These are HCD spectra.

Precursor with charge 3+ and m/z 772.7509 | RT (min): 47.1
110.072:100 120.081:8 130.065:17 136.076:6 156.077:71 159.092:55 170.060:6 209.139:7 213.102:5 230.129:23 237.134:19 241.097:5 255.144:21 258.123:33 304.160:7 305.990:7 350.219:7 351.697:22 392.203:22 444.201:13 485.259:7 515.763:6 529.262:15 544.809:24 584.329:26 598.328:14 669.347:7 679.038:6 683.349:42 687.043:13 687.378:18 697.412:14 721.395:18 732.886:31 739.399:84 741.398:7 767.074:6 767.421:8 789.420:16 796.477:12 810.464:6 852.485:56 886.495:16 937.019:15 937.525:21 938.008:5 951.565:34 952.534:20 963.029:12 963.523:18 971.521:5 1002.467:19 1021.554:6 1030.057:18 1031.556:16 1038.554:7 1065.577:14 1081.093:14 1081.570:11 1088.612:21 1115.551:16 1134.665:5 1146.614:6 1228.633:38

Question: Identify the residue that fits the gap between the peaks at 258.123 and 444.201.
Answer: The spacing comes out at 186.078. That corresponds to tryptophan (W), residue mass 186.079.

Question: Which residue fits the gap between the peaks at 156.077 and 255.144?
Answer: Spacing 99.067 -> valine (V), residue mass 99.068.

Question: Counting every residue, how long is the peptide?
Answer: The peptide has 19 residues.

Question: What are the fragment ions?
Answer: {"156.08": "y1", "255.14": "y2", "392.20": "y3", "529.26": "y4", "739.40": "y6", "852.49": "y7", "951.57": "y8", "1088.61": "y9", "544.81": "y9++", "886.50": "y15++", "937.02": "y16++", "1030.06": "y17++", "687.04": "y17+++", "1065.58": "y18++", "258.12": "b2", "444.20": "b3", "1002.47": "b8", "1115.55": "b9", "1228.63": "b10", "683.35": "b11++", "732.89": "b12++", "789.42": "b13++", "963.03": "b16++", "1031.56": "b17++", "1081.09": "b18++", "237.13": "y2-H2O", "1021.55": "y17-NH3++", "230.13": "a2", "767.07": "prec-NH3+++", "350.22": "internal-LHV", "485.26": "internal-PLHH", "584.33": "internal-PLHHV", "110.07": "immonium H", "159.09": "immonium W", "687.38": "y17+++ isotope", "937.53": "y16++ isotope", "963.52": "b16++ isotope"}

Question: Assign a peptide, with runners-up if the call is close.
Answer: WAWTKDDVILHVLPLHHVH
Confidence: confident, 99%